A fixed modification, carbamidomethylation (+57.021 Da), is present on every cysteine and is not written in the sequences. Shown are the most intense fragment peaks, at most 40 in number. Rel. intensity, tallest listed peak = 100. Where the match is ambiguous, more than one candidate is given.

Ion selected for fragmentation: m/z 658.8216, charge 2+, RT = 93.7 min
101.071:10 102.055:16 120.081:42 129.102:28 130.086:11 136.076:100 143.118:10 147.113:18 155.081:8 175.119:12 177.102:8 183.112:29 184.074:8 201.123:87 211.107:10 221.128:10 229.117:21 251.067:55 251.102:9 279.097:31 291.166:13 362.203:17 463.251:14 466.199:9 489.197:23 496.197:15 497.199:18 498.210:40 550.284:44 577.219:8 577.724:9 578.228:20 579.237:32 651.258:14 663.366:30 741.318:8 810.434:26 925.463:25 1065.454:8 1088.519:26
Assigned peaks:
102.055 → a1
120.081 → immonium F
129.102 → y1-H2O
130.086 → y1-NH3
136.076 → immonium Y
147.113 → y1
201.123 → a2
211.107 → b2-H2O
229.117 → b2
251.102 → internal YD-CO
279.097 → internal YD
291.166 → y3
362.203 → y4
463.251 → y5
489.197 → b4-H2O
550.284 → y6
663.366 → y7
810.434 → y8
925.463 → y9
1088.519 → y10
What it could be:
1. EVYDFLSTAGSK, 99%
Mods: none | Precursor error: -0.7 ppm | Backbone bonds with an ion: 9 of 11 | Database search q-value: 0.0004 | Organism: Chlorella vulgaris | Measured neutral mass: 1315.629 Da | Residues the ladder does not order: E1-V2, G10-S11

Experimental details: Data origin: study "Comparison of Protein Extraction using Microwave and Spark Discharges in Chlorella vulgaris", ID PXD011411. Organism of origin: Chlorella vulgaris. Recorded for this sample: material: whole cells; treatment: spark discharge; extract: pellet; time: directly processed. For digestion, trypsin was used. The fragmentation method was HCD, and the measurements were made on Q Exactive.